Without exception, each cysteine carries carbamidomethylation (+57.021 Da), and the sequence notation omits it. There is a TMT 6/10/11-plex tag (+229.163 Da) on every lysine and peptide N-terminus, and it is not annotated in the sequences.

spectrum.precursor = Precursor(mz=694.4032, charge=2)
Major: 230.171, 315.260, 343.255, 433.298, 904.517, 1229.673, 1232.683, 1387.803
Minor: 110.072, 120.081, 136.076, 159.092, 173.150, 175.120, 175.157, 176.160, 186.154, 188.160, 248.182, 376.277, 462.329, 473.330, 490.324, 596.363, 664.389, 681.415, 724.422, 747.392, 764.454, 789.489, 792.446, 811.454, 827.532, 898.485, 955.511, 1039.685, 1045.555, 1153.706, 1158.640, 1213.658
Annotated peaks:
376.277: y1
433.298: y2
596.363: y3
724.422: y4
811.454: y5
898.485: y6
1045.555: y7
343.255: b1
490.324: b2
664.389: b4
792.446: b5
955.511: b6
315.260: a1
462.329: a2
764.454: a5
1387.803: parent
120.081: immonium F
136.076: immonium Y
230.171: whole tag
Best match: LFSSQYGK - 0.99
Calculated monoisotopic mass: 1386.7913 Da
Error: +0.4 ppm
Matched intensity: 68%
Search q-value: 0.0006

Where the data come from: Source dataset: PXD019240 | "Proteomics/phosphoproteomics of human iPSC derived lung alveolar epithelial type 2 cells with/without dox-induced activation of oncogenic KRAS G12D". Sample species: Homo sapiens. Sample conditions: strain: iPSC line with NKX2-1 GFP and SFTPC tdTomato reporters; material: iPSC-derived alveolar epithelial type 2 cells; genotype: doxycycline-inducible KRAS G12D in AAVS1; extract: whole proteome; tmt mix: doxycycline vs vehicle. The protease used was trypsin. Mass spectrometer: Q Exactive HF-X. Fragment m/z values are singly charged equivalents where a charge could be assigned, and as recorded otherwise.